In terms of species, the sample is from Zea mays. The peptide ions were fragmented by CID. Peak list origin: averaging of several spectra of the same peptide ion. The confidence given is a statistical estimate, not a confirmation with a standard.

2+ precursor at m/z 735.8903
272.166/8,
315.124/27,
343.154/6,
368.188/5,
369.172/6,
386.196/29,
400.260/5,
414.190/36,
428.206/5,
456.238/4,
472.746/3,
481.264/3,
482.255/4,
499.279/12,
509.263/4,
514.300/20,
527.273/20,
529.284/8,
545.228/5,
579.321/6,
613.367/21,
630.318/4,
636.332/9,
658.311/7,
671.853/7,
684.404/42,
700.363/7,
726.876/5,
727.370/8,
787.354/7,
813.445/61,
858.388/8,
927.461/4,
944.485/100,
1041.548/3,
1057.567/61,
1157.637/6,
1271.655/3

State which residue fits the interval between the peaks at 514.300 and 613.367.
Gap: 99.067 | Match: valine (V) | Residue mass: 99.068

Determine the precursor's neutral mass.
Subtract 1.00728 from the m/z and multiply the result by 2: 1469.766 Da.

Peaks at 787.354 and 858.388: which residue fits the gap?
For a gap of 71.034, the match is alanine (A), with residue mass 71.037.

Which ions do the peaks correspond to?
272.166 [y2] | 315.124 [b4] | 343.154 [internal GADV] | 386.196 [a5] | 400.260 [y3] | 414.190 [b5] | 472.746 [y8²⁺] | 499.279 [a6] | 509.263 [b6-H2O] | 514.300 [y4] | 527.273 [b6] | 529.284 [y9²⁺] | 613.367 [y5] | 630.318 [a7] | 636.332 [y11²⁺] | 658.311 [b7] | 671.853 [y12²⁺] | 684.404 [y6] | 700.363 [y13²⁺] | 726.876 [precursor-H2O²⁺] | 727.370 [precursor-NH3²⁺] | 787.354 [b8] | 813.445 [y7] | 858.388 [b9] | 927.461 [y8-NH3] | 944.485 [y8] | 1057.567 [y9] | 1271.655 [y11]

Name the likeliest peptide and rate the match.
AGADVIMEAVNKPR (99%)